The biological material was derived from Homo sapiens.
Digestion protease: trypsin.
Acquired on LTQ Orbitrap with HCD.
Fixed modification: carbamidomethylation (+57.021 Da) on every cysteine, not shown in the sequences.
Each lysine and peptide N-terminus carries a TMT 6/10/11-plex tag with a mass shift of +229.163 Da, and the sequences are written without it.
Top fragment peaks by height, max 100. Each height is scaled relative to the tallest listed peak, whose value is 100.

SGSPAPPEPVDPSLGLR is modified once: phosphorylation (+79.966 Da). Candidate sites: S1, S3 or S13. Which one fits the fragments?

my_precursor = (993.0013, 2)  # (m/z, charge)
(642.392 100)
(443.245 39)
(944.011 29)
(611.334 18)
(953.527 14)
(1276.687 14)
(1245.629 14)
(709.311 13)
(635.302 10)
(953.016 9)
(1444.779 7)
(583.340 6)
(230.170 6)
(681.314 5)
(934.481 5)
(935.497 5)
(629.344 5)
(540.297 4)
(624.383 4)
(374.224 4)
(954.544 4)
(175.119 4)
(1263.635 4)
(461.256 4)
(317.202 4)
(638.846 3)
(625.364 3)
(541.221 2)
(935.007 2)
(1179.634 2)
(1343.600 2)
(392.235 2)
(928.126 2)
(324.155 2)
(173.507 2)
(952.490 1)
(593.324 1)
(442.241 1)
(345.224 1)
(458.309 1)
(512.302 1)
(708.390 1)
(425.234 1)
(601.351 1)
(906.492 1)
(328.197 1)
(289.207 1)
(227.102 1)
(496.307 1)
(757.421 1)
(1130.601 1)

Modification site S3, peptide SGS[Phospho]PAPPEPVDPSLGLR. There is a fit between b1 at 317.202 and b2 at 374.224 and S3, and none between b1 at 317.202 and b2 at 374.224 and S1. The ion evidence from y6 at 642.392, b5 at 709.311 and y12 at 1276.687 matches a modified S3 and not a modification on S13.

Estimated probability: 0.99
Fragment annotation: y1 = 175.119, int(PE) = 227.102, cleaved tag = 230.170, a1 = 289.207, b1 = 317.202, int(PPE) = 324.155, y3-NH3 = 328.197, y3 = 345.224, b2 = 374.224, b3-H3PO4 = 443.245, y4 = 458.309, b4-H3PO4 = 540.297, b3 = 541.221, b5-H3PO4 = 611.334, y6-H2O = 624.383, y6-NH3 = 625.364, int(PPEPVD) = 635.302, y12^2 = 638.846, y6 = 642.392, a5 = 681.314, b6-H3PO4 = 708.390, b5 = 709.311, y7 = 757.421, b8-H3PO4 = 934.481, prec-H3PO4^2 = 944.011, b10-H3PO4 = 1130.601, y11 = 1179.634, b11-H3PO4 = 1245.629, y12 = 1276.687, b11 = 1343.600, y14 = 1444.779